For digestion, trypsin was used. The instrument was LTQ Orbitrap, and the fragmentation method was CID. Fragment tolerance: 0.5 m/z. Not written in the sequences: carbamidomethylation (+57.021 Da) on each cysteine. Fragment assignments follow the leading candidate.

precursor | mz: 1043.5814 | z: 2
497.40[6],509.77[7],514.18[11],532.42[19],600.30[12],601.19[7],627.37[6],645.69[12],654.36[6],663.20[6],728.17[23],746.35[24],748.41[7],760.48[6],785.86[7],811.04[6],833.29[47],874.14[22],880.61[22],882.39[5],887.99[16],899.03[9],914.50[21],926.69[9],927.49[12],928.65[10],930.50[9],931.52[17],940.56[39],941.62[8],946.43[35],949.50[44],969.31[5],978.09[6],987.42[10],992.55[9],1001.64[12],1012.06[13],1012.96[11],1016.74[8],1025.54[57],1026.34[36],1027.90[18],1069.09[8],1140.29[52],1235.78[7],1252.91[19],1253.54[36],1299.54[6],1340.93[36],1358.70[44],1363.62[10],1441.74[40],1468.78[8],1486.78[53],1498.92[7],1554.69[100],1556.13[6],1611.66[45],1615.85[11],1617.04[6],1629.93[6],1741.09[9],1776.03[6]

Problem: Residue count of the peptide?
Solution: Residue count: 20.

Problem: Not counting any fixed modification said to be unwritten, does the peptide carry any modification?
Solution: No reportable modification.

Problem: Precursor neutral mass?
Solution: The expression (m/z − 1.00728) × 2 evaluates to 2085.148 Da.

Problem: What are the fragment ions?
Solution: 532.42 y6+, 746.35 y8+, 833.29 y9+, 946.43 y10+, 1358.70 y14+, 1486.78 y15+, 1615.85 y16+, 874.14 y17++, 930.50 y18++, 987.42 y19++, 600.30 b5+, 940.56 b8+, 1253.54 b11+, 1340.93 b12+, 1441.74 b13+, 1554.69 b14+, 1611.66 b15+, 899.03 b17++, 949.50 b18++, 514.18 y6-H2O+, 1468.78 y15-H2O+, 1235.78 b11-H2O+, 728.17 b6+ or y8-H2O+, 941.62 b8+ iso1, 1617.04 y16+ iso1

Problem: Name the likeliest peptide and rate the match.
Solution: IILMEKPDSILSTLGGQTGL, very strong, 99%

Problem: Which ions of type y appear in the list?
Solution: y6, y8, y9, y10, y14, y15, y16, y17, y18 and y19.

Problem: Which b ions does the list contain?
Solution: b5, b8, b11, b12, b13, b14, b15, b17 and b18.